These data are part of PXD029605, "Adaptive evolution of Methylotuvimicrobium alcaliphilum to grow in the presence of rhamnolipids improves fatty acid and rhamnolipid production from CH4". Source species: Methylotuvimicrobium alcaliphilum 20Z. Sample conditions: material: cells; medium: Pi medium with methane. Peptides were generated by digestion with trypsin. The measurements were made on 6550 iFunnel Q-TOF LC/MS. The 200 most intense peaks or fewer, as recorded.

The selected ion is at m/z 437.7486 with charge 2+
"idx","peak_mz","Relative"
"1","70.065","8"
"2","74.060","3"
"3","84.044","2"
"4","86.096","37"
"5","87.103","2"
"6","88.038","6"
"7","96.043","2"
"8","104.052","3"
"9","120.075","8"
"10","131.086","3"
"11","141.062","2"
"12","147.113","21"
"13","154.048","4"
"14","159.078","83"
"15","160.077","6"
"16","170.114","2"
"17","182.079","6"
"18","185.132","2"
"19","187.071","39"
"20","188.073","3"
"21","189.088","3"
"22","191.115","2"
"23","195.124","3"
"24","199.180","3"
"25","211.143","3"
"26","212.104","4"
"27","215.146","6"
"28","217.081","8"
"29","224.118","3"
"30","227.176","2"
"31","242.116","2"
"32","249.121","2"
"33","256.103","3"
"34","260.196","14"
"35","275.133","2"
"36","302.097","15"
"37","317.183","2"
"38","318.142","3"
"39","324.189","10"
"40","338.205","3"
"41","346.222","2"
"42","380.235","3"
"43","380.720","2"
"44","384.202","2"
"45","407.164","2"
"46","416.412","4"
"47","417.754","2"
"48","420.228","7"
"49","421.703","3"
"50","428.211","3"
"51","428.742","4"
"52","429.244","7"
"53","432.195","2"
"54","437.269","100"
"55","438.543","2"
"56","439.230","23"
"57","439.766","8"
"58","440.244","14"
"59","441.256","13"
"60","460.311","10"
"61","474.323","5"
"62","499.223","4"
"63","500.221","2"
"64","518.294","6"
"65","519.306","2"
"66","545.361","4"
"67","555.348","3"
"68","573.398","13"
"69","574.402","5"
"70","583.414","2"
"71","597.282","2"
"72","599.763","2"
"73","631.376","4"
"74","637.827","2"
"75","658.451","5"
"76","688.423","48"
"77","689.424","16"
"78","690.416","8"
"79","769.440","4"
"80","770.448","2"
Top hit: DADLSIIK, 90%
Elemental formula: C38H67N9O14
Monoisotopic mass: 873.4807 Da
Error: +2.2 ppm
Intensity explained: 47%
Bond coverage: 6 of 7
Species: Methylotuvimicrobium alcaliphilum
Observed mass: 873.483 Da
Stretches of unproven order: S5-I6
Annotated peaks: 147.11 y1; 260.20 y2; 460.31 y4; 573.40 y5; 688.42 y6; 380.24 y7^2; 187.07 b2; 302.10 b3; 597.28 b6-18; 88.04 a1; 159.08 a2; 428.74 prec-18^2; 199.18 II-28 internal; 227.18 II internal; 86.10 imm(L/I); 188.07 b2 M+1; 574.40 y5 M+1; 689.42 y6 M+1